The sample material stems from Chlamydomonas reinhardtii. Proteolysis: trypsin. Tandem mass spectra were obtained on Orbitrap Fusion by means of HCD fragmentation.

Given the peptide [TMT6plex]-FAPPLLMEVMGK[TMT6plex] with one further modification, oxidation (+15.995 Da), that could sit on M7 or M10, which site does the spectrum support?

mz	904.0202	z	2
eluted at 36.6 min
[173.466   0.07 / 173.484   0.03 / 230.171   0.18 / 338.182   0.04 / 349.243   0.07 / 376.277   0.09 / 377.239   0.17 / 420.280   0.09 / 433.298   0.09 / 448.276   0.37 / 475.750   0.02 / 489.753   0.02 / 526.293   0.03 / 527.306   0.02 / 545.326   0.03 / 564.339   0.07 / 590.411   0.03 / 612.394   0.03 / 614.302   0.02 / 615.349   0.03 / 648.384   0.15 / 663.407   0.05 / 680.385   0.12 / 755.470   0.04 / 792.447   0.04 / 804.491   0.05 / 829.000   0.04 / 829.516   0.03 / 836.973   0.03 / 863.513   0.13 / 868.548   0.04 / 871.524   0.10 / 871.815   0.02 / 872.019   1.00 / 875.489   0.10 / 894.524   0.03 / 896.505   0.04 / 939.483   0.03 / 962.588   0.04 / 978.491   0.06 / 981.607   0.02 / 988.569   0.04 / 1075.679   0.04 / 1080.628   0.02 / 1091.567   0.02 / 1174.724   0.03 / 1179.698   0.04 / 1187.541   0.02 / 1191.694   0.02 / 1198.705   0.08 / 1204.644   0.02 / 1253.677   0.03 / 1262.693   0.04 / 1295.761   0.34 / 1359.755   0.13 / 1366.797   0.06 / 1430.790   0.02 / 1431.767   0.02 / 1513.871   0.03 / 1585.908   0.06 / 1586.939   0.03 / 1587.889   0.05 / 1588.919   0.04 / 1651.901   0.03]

Judged by y3 at 564.339, y4 at 663.407 and y5 at 792.447, the fit is to M7 and not to M10. site: M7 | peptide: [TMT6plex]-FAPPLLM[Oxidation]EVMGK[TMT6plex].

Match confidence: confident, 99%
Peak labels: {"872.019": "parent-CH4SO(2+)", "448.276": "b2", "1295.761": "y10-CH4SO", "230.171": "whole tag", "377.239": "b1", "648.384": "y10-CH4SO(2+)", "1359.755": "y10", "680.385": "y10(2+)", "875.489": "y6-CH4SO", "433.298": "y2", "376.277": "y1", "420.280": "a2", "1198.705": "y9-CH4SO", "564.339": "y3", "349.243": "a1", "1366.797": "y11-CH4SO", "663.407": "y4", "988.569": "y7-CH4SO", "868.548": "b6", "1262.693": "y9", "1179.698": "b9-CH4SO", "792.447": "y5", "755.470": "b5", "545.326": "b3", "939.483": "y6", "1080.628": "b8-CH4SO", "1431.767": "b11", "1430.790": "y11"}